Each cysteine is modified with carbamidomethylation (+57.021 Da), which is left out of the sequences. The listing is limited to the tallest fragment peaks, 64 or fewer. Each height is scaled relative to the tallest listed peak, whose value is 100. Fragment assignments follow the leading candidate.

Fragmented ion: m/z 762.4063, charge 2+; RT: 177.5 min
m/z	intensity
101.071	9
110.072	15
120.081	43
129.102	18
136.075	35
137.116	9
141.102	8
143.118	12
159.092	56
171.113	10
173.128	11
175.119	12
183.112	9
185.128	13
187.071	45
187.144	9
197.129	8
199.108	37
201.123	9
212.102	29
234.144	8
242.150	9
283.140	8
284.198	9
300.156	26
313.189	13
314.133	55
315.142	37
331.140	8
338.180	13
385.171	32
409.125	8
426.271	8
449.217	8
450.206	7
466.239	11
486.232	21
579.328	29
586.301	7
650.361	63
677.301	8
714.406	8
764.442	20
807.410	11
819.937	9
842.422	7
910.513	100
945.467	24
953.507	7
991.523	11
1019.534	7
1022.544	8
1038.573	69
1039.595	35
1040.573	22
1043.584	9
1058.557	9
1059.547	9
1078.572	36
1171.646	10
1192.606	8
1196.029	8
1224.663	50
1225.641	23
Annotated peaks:
- 910.513: y7
- 1038.573: y8
- 650.361: y5
- 159.092: imm W
- 1224.663: y9
- 187.071: b2
- 120.081: imm F
- 315.142: internal-WQ
- 136.075: imm Y
- 579.328: y4
- 300.156: b3
- 945.467: b8
- 1040.573: b9-H2O
- 486.232: b4
- 338.180: y2
- 313.189: internal-ALQ
- 185.128: internal-LA
- 175.119: y1
- 466.239: y3
- 101.071: imm Q
- 1058.557: b9
- 242.150: internal-LQ
- 449.217: y3-NH3
- 426.271: internal-LALQ
Best candidate: GEIWQFLALQYR - 0.99
Formula: C73H106N18O18
Error: +3.1 ppm
Species: Homo sapiens
Observed mass: 1522.798 Da
Order taken from the database: G1-E2, F6-L7

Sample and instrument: The biological source of the sample is Homo sapiens. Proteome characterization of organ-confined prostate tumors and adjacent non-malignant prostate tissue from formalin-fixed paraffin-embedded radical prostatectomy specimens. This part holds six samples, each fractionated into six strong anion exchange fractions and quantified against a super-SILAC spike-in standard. Sample details: material: prostate tissue, FFPE radical prostatectomy; extract: whole cell protein extract, FASP digest; method: super-SILAC spike-in, SAX fractionation, Q Exactive. The protease used was trypsin. The fragmentation method was HCD.